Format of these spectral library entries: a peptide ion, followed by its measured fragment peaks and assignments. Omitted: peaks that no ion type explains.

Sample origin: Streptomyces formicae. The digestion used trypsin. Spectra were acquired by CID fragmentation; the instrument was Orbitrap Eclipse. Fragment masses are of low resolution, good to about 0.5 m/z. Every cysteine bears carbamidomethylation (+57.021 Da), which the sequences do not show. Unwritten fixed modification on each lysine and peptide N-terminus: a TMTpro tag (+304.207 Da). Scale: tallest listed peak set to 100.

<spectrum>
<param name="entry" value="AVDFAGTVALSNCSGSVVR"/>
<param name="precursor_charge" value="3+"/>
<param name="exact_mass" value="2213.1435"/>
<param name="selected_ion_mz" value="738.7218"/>
<peaks>
<peak productMz="274.2" h="19" assignment="y2"/>
<peak productMz="460.3" h="20" assignment="y4"/>
<peak productMz="517.2" h="17" assignment="y5"/>
<peak productMz="568.8" h="100" assignment="b9++"/>
<peak productMz="604.3" h="17" assignment="y6"/>
<peak productMz="668.9" h="33" assignment="b11++"/>
<peak productMz="703.8" h="42" assignment="y14++"/>
<peak productMz="764.4" h="17" assignment="y7"/>
<peak productMz="805.9" h="34" assignment="b13++"/>
<peak productMz="878.4" h="44" assignment="y8"/>
<peak productMz="879.4" h="16" assignment="y8 iso1"/>
<peak productMz="962.0" h="46" assignment="b17-H2O++"/>
<peak productMz="965.5" h="49" assignment="y9"/>
<peak productMz="1020.5" h="31" assignment="b18++"/>
<peak productMz="1078.5" h="16" assignment="y10"/>
<peak productMz="1149.5" h="17" assignment="y11"/>
<peak productMz="1249.7" h="18" assignment="b10"/>
</peaks>
</spectrum>
ID confidence: 99%

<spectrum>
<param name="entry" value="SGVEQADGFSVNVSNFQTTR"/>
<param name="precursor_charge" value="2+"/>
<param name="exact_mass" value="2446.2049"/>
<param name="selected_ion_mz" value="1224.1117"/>
<peaks>
<peak productMz="548.3" h="5" assignment="b3"/>
<peak productMz="677.4" h="10" assignment="b4"/>
<peak productMz="805.5" h="11" assignment="b5"/>
<peak productMz="853.4" h="17" assignment="y7"/>
<peak productMz="876.5" h="7" assignment="b6"/>
<peak productMz="952.6" h="7" assignment="y8"/>
<peak productMz="991.5" h="68" assignment="b7"/>
<peak productMz="992.4" h="7" assignment="b7 iso1"/>
<peak productMz="1049.5" h="3" assignment="y9-NH3"/>
<peak productMz="1066.5" h="20" assignment="y9"/>
<peak productMz="1165.6" h="7" assignment="y10"/>
<peak productMz="1167.6" h="4" assignment="a9"/>
<peak productMz="1195.6" h="14" assignment="b9"/>
<peak productMz="1252.7" h="21" assignment="y11"/>
<peak productMz="1253.7" h="3" assignment="y11 iso1"/>
<peak productMz="1264.6" h="4" assignment="b10-H2O"/>
<peak productMz="1282.7" h="5" assignment="b10"/>
<peak productMz="1363.7" h="10" assignment="b11-H2O"/>
<peak productMz="1381.7" h="10" assignment="b11"/>
<peak productMz="1399.7" h="6" assignment="y12"/>
<peak productMz="1438.7" h="3" assignment="y13-H2O"/>
<peak productMz="1439.7" h="7" assignment="y13-NH3"/>
<peak productMz="1456.8" h="100" assignment="y13"/>
<peak productMz="1457.7" h="17" assignment="y13 iso1"/>
<peak productMz="1495.7" h="7" assignment="b12"/>
<peak productMz="1571.8" h="18" assignment="y14"/>
<peak productMz="1594.8" h="15" assignment="b13"/>
<peak productMz="1642.8" h="14" assignment="y15"/>
<peak productMz="1643.8" h="3" assignment="y15 iso1"/>
<peak productMz="1681.9" h="3" assignment="b14"/>
<peak productMz="1753.8" h="3" assignment="y16-NH3"/>
<peak productMz="1770.9" h="13" assignment="y16"/>
<peak productMz="1771.8" h="3" assignment="y16 iso1"/>
<peak productMz="1795.9" h="3" assignment="b15"/>
<peak productMz="1899.9" h="10" assignment="y17"/>
<peak productMz="1942.9" h="3" assignment="b16"/>
</peaks>
</spectrum>
ID confidence: 99%

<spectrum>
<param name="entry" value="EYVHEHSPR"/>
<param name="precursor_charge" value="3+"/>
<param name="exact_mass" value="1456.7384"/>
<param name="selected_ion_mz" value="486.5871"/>
<peaks>
<peak productMz="359.3" h="22" assignment="y3"/>
<peak productMz="381.7" h="65" assignment="y6++"/>
<peak productMz="417.3" h="99" assignment="b4++"/>
<peak productMz="434.2" h="21" assignment="b1"/>
<peak productMz="480.6" h="65" assignment="p-H2O+++"/>
<peak productMz="496.2" h="84" assignment="y4"/>
<peak productMz="497.2" h="13" assignment="y4 iso1"/>
<peak productMz="512.8" h="16" assignment="y8++"/>
<peak productMz="550.3" h="26" assignment="b6++"/>
<peak productMz="597.3" h="27" assignment="b2"/>
<peak productMz="625.3" h="58" assignment="y5"/>
<peak productMz="626.1" h="12" assignment="y5 iso1"/>
<peak productMz="696.4" h="100" assignment="b3"/>
<peak productMz="697.4" h="19" assignment="b3 iso1"/>
<peak productMz="762.4" h="18" assignment="y6"/>
<peak productMz="833.4" h="9" assignment="b4"/>
</peaks>
</spectrum>
ID confidence: 99%